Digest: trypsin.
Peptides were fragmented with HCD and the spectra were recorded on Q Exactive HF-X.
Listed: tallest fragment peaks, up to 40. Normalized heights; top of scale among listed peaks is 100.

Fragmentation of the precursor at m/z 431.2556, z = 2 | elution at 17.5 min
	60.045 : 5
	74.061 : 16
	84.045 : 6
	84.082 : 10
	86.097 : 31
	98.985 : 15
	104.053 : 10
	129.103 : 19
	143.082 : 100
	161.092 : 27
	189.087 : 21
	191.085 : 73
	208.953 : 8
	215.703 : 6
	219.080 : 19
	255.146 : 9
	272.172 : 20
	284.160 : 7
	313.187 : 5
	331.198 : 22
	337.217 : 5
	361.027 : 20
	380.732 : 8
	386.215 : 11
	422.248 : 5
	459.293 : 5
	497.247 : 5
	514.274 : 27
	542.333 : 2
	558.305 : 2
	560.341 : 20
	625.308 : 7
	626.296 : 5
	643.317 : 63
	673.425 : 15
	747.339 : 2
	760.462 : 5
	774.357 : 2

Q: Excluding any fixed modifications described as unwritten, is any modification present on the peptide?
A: No modifications to list.

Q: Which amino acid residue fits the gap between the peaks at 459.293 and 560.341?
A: Observed difference: 101.048. Matching residue: threonine (T). Residue mass: 101.048.

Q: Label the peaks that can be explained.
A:
- 331.198: y_3 +PSK
- 459.293: y_4 +K
- 560.341: y_5 +T
- 673.425: y_6 +L
- 337.217: y_6(2+)
- 760.462: y_7 +S
- 380.732: y_7(2+)
- 189.087: b_2 +TS
- 129.103: y_1-18
- 313.187: y_3-18
- 542.333: y_5-18
- 284.160: b_3-18
- 74.061: a_1
- 161.092: a_2
- 422.248: precursor-18(2+)
- 60.045: immonium S
- 84.082: immonium K-17
- 86.097: immonium L/I

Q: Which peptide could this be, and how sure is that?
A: TSLTKPSK, 99%
Likely interfering peptide: SMEQNPR/2 at m/z 431.20, with b_2 219.080, y_2 272.172, y_3 386.215, y_4 514.274, y_5 643.317, y_6 774.357